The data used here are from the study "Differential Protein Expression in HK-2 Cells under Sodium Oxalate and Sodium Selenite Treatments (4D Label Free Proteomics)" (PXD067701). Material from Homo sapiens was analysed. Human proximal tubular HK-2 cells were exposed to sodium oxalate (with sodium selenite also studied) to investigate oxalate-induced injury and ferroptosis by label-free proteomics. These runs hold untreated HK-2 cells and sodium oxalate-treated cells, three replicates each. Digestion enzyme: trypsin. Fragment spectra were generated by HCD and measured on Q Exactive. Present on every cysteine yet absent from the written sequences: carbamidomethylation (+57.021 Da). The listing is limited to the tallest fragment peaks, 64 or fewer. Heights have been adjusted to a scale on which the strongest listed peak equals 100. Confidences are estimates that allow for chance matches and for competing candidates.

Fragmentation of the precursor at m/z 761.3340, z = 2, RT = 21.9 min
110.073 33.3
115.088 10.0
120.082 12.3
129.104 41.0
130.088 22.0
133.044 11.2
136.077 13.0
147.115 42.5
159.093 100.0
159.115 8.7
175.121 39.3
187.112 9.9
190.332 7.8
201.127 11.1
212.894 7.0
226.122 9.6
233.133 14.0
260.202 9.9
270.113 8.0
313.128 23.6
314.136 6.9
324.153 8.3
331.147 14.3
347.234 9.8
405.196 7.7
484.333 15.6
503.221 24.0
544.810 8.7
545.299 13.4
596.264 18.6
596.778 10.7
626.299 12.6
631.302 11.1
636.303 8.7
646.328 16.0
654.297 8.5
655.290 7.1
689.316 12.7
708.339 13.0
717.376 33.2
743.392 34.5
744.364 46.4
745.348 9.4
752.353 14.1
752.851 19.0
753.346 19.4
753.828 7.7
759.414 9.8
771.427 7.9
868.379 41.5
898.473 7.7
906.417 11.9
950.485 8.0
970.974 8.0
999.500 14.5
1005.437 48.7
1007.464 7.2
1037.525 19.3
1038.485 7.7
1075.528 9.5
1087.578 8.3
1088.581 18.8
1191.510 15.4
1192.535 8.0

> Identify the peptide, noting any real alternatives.
GSWWHCNSCSLK
Probability: 99%
Lower-ranked matches: none close

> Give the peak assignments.
y1 = 147.115 | y2 = 260.202 | y3 = 347.234 | y6 = 708.339 | y7 = 868.379 | y8 = 1005.437 | y8++ = 503.221 | y9 = 1191.510 | y9++ = 596.264 | b3 = 331.147 | b5 = 654.297 | y1-H2O = 129.104 | y1-NH3 = 130.088 | b3-H2O = 313.128 | immonium H = 110.073 | immonium C(cam) = 133.044 | immonium W = 159.093

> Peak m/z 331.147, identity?
Peak at m/z 331.147, assigned b3: the first 3 residues (GSW), charge 1+.

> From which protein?
E3 SUMO-protein ligase RanBP2 (RANBP2, P49792), residues 1353 to 1364.

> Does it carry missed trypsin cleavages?
Missed cleavages: none.